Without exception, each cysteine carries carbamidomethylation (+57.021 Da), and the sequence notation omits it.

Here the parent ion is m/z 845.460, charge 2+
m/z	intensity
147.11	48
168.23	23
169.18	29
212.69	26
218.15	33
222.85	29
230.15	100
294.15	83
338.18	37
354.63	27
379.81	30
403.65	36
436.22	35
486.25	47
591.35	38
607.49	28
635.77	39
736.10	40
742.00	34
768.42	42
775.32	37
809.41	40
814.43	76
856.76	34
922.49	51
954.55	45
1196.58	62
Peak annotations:
y1+: 147.11
y2+: 294.15
y6+: 768.42
b4+: 486.25
b7+: 809.41
b8+: 922.49
y2-CH4SO+: 230.15
y5-CH4SO+: 591.35
internal SHI: 338.18
Candidates: {"IDKEVSHIIFTIM(ox)K": "high"}
Chemical formula: C77H128N18O22S; Matched intensity: 42%; Source protein: Arginase/agmatinase/formiminoglutamase (Fjoh_4572, A5FB51); Species: Flavobacterium johnsoniae; Neutral mass: 1688.905 Da

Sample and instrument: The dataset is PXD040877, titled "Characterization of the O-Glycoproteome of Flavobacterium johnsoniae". Material from Flavobacterium johnsoniae UW101 was analysed. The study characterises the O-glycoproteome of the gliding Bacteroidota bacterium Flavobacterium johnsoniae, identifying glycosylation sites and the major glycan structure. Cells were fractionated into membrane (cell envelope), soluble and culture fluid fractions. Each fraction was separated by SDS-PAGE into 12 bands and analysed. The sample: strain: UW101; material: soluble fraction; extract: SDS-PAGE gel bands, trypsin digest. Digested with trypsin. Recorded on Orbitrap Fusion Lumos.